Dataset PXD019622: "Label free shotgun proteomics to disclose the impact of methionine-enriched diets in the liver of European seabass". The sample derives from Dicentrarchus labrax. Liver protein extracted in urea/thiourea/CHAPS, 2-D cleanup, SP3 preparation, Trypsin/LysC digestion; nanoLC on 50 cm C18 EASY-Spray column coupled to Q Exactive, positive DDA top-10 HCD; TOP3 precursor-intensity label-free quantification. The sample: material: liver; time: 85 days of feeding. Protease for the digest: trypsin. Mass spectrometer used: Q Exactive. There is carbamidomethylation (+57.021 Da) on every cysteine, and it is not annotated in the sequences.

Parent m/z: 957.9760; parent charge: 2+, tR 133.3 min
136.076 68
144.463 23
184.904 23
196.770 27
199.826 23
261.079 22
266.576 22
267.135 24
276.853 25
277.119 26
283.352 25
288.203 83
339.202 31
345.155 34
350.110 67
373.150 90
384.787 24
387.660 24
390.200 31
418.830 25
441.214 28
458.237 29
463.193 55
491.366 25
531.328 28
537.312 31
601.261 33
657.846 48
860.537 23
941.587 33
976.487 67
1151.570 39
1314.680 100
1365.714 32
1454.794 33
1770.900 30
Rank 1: [Gln->pyro-Glu]-QNFIDPLQGLCDKDLR
Confidence: probable
Other possibilities: none in contention
Modified residues: cyclisation to pyroglutamate on the N-terminus; Elemental formula: C83H131N23O27S; Mass error: +3.6 ppm; Intensity explained: 38%; Bonds covered: 5 of 15; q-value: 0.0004; Protein match: Endophilin-A2 (sh3gl1b, A0A8C4GNM9); Neutral mass: 1913.937 Da
Fragment ions: 288.203 (y_2), 339.202 (int. PLQ), 345.155 (a_3), 373.150 (b_3), 531.328 (y_4), 601.261 (b_5), 657.846 (y_11^2+), 976.487 (y_8), 1314.680 (y_11)